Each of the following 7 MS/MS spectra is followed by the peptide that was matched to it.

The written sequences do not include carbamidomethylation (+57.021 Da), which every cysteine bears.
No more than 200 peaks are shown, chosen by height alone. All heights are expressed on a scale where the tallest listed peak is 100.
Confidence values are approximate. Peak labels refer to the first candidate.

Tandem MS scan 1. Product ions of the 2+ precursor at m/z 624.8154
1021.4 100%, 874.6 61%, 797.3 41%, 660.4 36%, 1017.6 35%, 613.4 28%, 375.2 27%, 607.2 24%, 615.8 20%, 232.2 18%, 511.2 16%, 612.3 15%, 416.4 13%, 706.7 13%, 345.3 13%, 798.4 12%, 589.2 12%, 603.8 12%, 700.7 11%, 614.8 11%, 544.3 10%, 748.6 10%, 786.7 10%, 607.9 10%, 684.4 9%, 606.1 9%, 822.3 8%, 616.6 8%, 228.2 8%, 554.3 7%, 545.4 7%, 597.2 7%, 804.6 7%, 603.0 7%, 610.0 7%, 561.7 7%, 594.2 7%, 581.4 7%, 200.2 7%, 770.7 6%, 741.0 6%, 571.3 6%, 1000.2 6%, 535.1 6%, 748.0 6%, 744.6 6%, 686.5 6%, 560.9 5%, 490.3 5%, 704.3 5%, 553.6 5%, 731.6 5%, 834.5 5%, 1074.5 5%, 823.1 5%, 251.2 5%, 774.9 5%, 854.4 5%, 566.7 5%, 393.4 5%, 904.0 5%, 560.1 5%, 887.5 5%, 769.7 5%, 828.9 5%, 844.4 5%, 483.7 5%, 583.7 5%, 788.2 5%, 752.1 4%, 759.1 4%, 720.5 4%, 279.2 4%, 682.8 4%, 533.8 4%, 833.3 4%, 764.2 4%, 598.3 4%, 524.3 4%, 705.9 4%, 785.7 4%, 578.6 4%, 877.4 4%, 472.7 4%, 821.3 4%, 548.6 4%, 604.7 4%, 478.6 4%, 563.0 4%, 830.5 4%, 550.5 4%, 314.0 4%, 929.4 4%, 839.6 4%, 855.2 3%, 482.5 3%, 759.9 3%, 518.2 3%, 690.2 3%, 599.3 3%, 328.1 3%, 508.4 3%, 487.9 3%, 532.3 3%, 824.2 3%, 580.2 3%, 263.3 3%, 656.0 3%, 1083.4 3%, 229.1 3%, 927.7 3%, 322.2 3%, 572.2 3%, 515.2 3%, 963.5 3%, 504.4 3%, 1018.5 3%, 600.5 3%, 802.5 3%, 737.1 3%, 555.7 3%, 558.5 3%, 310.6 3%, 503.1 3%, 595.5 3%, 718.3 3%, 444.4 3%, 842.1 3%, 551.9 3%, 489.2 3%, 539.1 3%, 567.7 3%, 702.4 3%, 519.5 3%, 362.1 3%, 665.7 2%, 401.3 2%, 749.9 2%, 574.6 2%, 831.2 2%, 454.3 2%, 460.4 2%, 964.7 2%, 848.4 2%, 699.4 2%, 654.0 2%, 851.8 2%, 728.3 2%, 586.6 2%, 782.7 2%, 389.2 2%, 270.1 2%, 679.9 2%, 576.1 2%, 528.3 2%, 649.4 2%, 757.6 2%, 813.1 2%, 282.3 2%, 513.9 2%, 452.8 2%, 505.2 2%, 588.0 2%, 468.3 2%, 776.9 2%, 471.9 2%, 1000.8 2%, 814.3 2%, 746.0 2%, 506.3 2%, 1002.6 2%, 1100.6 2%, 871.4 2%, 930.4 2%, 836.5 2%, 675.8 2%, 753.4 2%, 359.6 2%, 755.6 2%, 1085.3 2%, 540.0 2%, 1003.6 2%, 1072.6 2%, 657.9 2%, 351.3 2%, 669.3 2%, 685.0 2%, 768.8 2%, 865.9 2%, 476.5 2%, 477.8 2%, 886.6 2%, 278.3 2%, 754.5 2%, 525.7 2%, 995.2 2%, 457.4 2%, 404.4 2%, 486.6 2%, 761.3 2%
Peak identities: y2 (232.2), y3 (345.3), y4 (416.4), y6 (660.4), y8 (874.6), y9 (1021.4), b2 (228.2), b3 (375.2), b4 (490.3), b6 (704.3), b9 (1017.6), b10 (1074.5), b8-NH3 (887.5), a2 (200.2), precursor-H2O^2 (615.8), b9 13C (1018.5)
Candidate: NLFDVDEAIGR
Estimated probability: 99%
Mods: none
Observed mass: 1247.616 Da
Order not fixed by the main ion series: N1-L2

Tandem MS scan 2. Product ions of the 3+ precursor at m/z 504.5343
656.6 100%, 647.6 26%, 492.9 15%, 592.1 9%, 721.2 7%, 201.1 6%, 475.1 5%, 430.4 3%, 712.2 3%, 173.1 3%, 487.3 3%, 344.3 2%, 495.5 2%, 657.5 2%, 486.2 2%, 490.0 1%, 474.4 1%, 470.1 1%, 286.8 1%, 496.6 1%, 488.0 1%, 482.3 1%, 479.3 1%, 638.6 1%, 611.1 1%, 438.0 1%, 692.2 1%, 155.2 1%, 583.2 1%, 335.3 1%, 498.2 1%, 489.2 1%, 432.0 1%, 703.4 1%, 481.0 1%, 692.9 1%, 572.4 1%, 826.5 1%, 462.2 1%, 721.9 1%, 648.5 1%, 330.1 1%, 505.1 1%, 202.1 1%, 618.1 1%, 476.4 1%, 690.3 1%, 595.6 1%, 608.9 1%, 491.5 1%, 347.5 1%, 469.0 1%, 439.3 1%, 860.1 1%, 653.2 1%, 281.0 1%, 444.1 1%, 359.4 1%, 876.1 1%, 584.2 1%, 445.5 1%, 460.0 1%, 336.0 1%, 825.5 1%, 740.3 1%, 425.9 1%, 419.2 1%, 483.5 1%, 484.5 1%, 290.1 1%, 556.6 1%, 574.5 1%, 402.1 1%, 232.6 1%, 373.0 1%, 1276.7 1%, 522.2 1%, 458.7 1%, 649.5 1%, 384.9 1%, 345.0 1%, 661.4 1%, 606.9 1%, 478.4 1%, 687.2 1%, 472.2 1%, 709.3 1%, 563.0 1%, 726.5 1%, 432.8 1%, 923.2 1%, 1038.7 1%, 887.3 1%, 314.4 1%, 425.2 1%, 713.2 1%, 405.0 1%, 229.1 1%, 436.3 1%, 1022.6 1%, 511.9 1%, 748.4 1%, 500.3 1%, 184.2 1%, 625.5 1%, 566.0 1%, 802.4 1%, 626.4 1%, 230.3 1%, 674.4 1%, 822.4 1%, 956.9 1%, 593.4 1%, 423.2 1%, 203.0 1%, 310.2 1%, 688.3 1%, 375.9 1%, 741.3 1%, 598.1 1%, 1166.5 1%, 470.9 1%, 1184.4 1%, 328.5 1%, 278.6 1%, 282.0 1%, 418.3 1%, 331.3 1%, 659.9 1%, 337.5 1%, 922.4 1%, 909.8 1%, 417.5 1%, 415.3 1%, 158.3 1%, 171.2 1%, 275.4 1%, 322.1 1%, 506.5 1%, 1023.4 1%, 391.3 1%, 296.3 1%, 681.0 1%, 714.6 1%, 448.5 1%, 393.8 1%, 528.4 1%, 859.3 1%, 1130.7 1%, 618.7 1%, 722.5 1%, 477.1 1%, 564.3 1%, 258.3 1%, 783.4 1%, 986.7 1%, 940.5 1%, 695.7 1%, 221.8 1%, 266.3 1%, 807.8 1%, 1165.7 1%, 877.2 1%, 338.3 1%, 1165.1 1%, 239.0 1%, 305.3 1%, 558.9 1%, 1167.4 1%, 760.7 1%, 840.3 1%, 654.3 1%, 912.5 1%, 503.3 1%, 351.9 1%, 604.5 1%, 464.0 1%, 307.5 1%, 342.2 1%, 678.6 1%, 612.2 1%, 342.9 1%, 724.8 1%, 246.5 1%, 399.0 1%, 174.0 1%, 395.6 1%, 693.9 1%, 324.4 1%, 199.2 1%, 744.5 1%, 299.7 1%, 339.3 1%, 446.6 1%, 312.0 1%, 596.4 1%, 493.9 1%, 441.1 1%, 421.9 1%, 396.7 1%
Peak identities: y5^2 (344.3), y7^2 (430.4), y9^2 (592.1), y10^2 (656.6), y11^2 (721.2), b2 (201.1), y10-H2O^2 (647.6), y11-H2O^3 (475.1), a2 (173.1)
Candidate: AEECYGDDCHKK
Estimated probability: 99%
Mods: only the fixed ones
Observed mass: 1510.581 Da
Order not fixed by the main ion series: C4-Y5, G6-D7, D8-K12

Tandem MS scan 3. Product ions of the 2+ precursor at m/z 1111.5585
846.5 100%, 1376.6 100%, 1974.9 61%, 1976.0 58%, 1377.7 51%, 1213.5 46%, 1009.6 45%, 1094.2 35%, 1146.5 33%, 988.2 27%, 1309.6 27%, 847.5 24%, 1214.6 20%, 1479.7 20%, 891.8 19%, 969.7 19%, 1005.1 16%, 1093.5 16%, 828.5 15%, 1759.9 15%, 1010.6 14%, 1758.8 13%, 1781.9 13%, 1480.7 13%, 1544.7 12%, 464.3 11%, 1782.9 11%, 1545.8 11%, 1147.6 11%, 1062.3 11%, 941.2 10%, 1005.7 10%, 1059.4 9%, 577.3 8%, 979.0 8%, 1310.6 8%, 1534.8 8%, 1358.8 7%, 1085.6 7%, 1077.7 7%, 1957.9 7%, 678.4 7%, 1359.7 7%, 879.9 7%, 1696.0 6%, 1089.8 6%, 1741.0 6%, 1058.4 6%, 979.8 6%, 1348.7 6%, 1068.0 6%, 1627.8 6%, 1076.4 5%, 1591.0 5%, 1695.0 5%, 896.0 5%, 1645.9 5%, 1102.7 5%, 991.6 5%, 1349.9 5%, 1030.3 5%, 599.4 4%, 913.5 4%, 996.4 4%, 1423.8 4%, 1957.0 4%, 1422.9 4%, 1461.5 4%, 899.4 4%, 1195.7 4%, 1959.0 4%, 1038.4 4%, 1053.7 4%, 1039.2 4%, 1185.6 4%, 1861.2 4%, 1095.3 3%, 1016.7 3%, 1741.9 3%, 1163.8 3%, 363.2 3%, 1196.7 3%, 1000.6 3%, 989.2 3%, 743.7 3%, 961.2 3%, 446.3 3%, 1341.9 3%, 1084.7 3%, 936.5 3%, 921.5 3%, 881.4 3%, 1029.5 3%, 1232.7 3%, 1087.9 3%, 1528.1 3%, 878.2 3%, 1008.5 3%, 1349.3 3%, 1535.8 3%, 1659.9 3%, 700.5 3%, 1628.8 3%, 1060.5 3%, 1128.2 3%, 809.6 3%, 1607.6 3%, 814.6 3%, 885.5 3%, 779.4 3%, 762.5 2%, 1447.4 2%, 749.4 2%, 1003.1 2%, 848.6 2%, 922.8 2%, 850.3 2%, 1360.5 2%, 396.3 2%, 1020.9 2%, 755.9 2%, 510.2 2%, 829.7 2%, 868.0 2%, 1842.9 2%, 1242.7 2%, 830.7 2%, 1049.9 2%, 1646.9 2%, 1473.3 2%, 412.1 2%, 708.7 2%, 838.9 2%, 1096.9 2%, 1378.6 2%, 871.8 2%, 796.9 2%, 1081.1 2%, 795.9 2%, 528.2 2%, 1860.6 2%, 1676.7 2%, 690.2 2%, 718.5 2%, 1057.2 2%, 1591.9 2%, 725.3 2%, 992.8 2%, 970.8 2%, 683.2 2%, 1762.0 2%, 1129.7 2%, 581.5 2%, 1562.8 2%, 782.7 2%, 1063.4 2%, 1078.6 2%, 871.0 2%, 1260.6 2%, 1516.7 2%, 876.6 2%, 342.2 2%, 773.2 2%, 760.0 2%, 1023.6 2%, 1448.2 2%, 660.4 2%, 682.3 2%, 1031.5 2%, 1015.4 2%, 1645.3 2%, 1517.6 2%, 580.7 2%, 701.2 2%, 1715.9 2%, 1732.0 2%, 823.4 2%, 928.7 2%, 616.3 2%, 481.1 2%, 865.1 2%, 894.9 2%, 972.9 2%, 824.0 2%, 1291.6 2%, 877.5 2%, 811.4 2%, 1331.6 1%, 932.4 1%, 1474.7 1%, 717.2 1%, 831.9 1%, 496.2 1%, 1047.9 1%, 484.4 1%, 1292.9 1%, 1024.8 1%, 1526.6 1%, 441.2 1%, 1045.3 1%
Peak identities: y3 (363.2), y4 (464.3), y5 (577.3), y6 (678.4), y7 (749.4), y8 (846.5), y9 (1009.6), y10 (1146.5), y11 (1309.6), y13 (1479.7), y16 (1781.9), y16^2 (891.8), y17^2 (941.2), y18^2 (969.7), y19^2 (1005.1), y20^2 (1062.3), b10 (913.5), b11 (1076.4), b12 (1213.5), b13 (1376.6), b15 (1544.7), b16 (1645.9), b17 (1758.8), b19 (1974.9), b19^2 (988.2), y4-H2O (446.3), b6-H2O (510.2), b11-H2O (1058.4), b11-NH3 (1059.4), b16-H2O (1627.8), b18-NH3 (1842.9), b19-H2O (1957.0), b19-NH3 (1957.9), b19-H2O^2 (979.0), a10 (885.5), a12 (1185.6), a13 (1348.7), y8 13C (847.5), y9 13C (1010.6), b11-NH3 13C (1060.5), y10 13C (1147.6), b12 13C (1214.6), y11 13C (1310.6), b13 13C (1377.7), y13 13C (1480.7), b15 13C (1545.8), b16 13C (1646.9), b17 13C (1759.9), y16 13C (1782.9), b19-NH3 13C (1959.0), b19 13C (1976.0)
Candidate: VNAGVSSQGLYHYPATITDTK
Estimated probability: 99%
Mods: none
Observed mass: 2221.102 Da
Order not fixed by the main ion series: S6-Q8, G9-L10, T20-K21

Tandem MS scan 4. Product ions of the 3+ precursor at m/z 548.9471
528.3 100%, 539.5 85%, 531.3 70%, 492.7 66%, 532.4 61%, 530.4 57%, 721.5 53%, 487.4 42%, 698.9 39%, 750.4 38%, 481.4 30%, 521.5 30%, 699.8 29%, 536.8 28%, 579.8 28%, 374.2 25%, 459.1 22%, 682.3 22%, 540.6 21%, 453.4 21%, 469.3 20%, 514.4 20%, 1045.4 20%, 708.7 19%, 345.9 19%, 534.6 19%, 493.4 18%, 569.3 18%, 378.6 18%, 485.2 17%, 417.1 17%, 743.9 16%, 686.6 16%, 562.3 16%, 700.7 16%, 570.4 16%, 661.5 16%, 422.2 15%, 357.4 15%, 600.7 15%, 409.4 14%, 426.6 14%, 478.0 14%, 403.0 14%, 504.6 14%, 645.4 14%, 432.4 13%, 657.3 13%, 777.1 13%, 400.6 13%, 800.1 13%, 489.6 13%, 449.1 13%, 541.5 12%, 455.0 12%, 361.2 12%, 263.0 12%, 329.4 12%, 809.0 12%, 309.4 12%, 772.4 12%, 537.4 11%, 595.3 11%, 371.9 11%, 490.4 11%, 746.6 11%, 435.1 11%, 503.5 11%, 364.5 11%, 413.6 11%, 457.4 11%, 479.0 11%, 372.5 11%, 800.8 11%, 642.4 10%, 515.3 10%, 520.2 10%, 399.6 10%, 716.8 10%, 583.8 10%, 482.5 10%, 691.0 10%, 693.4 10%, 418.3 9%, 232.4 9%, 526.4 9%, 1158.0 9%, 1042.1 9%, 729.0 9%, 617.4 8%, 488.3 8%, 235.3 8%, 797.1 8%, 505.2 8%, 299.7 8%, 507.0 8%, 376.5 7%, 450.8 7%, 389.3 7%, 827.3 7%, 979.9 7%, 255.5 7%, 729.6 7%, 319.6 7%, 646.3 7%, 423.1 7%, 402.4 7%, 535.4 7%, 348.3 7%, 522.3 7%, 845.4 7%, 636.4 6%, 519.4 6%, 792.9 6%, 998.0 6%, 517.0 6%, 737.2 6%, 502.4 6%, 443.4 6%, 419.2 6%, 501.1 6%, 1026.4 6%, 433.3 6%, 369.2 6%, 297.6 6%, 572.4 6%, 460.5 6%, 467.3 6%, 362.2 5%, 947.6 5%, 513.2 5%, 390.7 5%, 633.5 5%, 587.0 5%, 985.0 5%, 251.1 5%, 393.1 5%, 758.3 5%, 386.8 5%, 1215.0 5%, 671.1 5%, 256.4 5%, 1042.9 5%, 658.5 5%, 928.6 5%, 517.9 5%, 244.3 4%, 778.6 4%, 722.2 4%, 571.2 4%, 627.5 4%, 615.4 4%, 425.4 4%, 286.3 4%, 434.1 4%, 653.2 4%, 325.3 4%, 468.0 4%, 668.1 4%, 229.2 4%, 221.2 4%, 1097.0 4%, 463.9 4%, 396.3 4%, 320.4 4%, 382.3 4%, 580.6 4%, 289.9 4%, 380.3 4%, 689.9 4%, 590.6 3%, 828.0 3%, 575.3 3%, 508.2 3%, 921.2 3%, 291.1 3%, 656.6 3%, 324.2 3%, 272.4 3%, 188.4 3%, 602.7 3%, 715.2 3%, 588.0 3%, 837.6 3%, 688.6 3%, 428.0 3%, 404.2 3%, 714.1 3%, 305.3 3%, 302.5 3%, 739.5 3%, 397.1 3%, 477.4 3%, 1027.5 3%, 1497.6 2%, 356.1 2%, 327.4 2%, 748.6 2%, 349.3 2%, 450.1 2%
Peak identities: y3 (374.2), y4 (487.4), y6 (729.6), y7^2 (400.6), y9^2 (539.5), y12^2 (698.9), y13^2 (772.4), b3 (396.3), b4 (453.4), b6 (682.3), b7 (845.4), b9 (1045.4), b10^2 (579.8), b12^2 (693.4), y4-H2O (469.3), y9-H2O^2 (530.4), b9-H2O^2 (514.4), a2 (221.2), y4 13C (488.3)
Candidate: TFFGDNYAELLNIK
Estimated probability: 99%
Mods: none
Observed mass: 1643.819 Da
Order not fixed by the main ion series: I13-K14

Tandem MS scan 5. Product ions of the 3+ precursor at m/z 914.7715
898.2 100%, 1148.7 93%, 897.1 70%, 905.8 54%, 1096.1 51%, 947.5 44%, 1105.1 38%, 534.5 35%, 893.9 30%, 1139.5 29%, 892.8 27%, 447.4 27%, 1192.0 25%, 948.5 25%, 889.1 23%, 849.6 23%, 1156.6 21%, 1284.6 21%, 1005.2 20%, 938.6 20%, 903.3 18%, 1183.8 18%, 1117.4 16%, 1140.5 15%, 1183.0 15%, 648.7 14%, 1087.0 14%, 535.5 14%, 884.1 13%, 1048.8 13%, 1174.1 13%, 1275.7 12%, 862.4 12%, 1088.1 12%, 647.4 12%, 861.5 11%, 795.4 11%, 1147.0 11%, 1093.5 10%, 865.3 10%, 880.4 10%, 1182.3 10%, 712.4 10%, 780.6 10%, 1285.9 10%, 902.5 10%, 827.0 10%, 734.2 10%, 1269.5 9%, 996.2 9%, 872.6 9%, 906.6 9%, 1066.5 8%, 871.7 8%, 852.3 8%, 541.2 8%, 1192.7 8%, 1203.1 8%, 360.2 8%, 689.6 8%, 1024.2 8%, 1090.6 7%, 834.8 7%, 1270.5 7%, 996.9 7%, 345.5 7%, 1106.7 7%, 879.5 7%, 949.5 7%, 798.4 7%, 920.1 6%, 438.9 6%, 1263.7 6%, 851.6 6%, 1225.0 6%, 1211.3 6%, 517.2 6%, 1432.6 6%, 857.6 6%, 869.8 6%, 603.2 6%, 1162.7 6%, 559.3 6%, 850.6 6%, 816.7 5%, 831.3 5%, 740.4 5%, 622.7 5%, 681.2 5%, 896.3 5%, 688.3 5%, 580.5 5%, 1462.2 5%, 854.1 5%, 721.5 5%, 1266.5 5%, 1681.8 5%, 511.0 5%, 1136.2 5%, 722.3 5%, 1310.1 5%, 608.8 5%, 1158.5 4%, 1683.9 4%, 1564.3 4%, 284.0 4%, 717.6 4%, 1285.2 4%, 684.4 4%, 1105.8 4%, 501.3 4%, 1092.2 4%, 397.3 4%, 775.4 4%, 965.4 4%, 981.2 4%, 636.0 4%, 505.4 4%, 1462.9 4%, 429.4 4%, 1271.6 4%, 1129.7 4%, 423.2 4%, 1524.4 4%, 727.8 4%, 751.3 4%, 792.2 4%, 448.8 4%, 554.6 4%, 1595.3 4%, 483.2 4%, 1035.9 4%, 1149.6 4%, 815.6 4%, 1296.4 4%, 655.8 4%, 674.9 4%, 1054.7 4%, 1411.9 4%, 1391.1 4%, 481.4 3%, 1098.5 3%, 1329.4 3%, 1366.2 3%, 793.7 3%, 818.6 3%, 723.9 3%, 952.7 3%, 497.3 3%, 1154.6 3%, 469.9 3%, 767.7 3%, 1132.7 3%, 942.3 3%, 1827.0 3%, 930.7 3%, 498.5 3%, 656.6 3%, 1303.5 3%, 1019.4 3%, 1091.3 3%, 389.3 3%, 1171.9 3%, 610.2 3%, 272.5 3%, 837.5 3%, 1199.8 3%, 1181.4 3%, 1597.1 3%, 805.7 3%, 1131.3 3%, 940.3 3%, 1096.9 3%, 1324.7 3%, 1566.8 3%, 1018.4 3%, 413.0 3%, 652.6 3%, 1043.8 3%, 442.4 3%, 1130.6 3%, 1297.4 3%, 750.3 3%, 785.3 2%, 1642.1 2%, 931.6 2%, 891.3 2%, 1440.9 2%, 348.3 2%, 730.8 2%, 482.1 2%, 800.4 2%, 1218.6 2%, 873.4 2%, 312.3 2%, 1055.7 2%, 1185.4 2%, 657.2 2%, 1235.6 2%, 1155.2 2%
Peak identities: y3 (360.2), y4 (447.4), y5 (534.5), y6 (647.4), y8 (849.6), y11 (1090.6), y12 (1218.6), b11 (1132.7), b12 (1269.5), b16^2 (827.0), b17^2 (862.4), b18^2 (898.2), b19^2 (947.5), b20^2 (1005.2), b21^2 (1048.8), b22^2 (1105.1), b23^2 (1148.7), b24^2 (1192.0), b26^2 (1284.6), b18-H2O^2 (889.1), b19-H2O^2 (938.6), b22-H2O^2 (1096.1), b26-H2O^2 (1275.7), y5 13C (535.5), y8 13C (850.6), b12 13C (1270.5)
Candidate: GSSTVYTGTDYHAAIQAAVDSISSGQR
Estimated probability: 99%
Mods: none
Observed mass: 2741.293 Da
Order not fixed by the main ion series: G1-Y11, A13-I15, G25-Q26

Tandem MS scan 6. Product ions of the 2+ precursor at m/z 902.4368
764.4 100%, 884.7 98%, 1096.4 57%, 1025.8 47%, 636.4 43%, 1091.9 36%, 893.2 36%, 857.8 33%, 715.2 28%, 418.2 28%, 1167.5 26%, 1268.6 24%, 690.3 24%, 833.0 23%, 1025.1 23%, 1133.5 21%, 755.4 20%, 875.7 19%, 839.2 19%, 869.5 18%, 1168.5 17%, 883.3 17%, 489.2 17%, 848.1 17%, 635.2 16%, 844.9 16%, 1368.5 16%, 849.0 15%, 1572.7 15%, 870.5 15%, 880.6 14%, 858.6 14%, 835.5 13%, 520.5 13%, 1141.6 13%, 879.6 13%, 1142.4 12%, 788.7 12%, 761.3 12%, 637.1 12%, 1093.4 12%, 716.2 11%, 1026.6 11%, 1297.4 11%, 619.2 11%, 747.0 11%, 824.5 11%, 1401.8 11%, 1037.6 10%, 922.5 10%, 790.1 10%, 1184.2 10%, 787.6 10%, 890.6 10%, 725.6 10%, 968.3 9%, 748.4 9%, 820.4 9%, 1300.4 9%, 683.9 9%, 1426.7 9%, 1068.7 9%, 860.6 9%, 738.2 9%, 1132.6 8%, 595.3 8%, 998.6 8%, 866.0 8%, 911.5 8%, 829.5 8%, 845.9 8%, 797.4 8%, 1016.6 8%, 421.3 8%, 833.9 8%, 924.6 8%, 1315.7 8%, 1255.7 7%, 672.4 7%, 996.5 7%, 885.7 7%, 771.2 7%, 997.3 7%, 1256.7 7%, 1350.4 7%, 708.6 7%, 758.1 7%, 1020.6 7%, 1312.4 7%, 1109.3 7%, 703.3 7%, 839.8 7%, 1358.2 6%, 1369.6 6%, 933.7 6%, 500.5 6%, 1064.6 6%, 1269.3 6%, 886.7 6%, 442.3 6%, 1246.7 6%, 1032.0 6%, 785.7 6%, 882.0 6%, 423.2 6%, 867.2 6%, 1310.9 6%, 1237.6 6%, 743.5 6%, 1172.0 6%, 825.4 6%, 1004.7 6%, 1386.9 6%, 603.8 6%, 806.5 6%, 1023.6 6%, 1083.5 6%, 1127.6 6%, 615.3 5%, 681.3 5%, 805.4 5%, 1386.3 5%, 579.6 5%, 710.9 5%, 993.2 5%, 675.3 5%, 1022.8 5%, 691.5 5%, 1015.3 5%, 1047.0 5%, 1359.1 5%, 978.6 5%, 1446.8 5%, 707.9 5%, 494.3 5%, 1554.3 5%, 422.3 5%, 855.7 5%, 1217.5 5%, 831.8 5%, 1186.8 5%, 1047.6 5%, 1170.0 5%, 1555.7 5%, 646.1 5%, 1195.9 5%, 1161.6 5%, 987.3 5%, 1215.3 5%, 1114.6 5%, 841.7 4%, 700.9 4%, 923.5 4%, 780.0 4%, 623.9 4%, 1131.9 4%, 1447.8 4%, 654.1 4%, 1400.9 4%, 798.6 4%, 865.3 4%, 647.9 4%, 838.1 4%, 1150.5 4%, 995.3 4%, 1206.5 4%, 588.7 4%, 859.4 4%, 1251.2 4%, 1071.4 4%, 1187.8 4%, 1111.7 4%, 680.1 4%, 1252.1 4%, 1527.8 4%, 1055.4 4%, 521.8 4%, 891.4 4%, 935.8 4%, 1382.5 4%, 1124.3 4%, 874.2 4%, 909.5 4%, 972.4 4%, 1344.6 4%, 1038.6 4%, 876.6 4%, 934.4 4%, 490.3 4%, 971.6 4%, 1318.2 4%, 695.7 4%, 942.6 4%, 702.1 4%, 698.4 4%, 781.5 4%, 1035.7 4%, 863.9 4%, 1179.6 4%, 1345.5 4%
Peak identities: y4 (418.2), y5 (489.2), y6 (636.4), y7 (764.4), y8 (911.5), y9 (1025.8), y10 (1096.4), y11 (1167.5), y12 (1268.6), y14 (1426.7), y15 (1527.8), b6 (637.1), b12 (1315.7), b15 (1572.7), b7-H2O (690.3), b8-H2O (761.3), b15-NH3 (1555.7), b6-H2O or y6-NH3 (619.2), y5 13C (490.3), b7-H2O 13C (691.5)
Candidate: IYTGTTAANFQFAGEGR
Estimated probability: 99%
Mods: none
Observed mass: 1802.859 Da
Order not fixed by the main ion series: I1-Y2, G4-T5, G14-E15, G16-R17

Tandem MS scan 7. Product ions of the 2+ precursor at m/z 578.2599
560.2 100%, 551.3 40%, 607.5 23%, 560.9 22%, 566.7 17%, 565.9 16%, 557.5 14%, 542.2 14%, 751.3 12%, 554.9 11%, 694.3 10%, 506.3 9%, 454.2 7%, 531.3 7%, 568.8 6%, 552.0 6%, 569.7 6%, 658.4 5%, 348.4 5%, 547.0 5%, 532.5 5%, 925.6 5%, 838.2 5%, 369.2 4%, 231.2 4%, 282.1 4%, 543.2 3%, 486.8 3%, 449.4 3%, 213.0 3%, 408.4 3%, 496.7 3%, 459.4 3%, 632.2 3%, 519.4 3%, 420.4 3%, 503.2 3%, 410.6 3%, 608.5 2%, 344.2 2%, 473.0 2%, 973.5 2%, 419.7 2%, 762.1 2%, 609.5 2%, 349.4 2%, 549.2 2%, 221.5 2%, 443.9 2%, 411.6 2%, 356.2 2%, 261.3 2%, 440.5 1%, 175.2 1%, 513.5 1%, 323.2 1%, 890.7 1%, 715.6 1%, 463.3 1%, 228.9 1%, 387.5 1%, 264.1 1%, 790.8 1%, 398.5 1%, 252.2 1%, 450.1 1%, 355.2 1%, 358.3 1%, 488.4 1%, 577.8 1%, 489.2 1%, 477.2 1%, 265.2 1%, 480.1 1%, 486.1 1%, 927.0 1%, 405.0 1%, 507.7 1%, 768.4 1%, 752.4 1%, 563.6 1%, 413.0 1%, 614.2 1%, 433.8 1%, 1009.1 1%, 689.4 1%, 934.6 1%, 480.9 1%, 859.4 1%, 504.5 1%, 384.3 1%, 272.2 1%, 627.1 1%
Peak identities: y4 (348.4), y5 (449.4), y6 (506.3), y7 (607.5), y8 (694.3), y9 (751.3), y10^2 (419.7), y11 (925.6), b2 (231.2), b6-H2O (531.3), b7-H2O (632.2), y7 13C (608.5), y9 13C (752.4)
Candidate: ETSSGSTGTSGGK
Estimated probability: 99%
Mods: none
Observed mass: 1154.505 Da
Order not fixed by the main ion series: E1-T2, S10-K13

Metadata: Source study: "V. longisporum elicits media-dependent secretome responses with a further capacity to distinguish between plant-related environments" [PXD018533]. Organism: Verticillium longisporum. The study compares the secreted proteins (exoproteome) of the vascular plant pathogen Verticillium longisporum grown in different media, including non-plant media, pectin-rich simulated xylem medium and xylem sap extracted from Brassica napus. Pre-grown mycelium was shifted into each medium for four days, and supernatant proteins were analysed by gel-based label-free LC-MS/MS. Experimental condition: strain: Vl43; material: culture supernatant (exoproteome); medium: simulated xylem medium; time: 4 days in test medium after 4 days pre-culture. Protease: trypsin. For these measurements the instrument was LTQ Orbitrap Velos and fragmentation was done by CID. Fragment masses are of low resolution, good to about 0.5 m/z.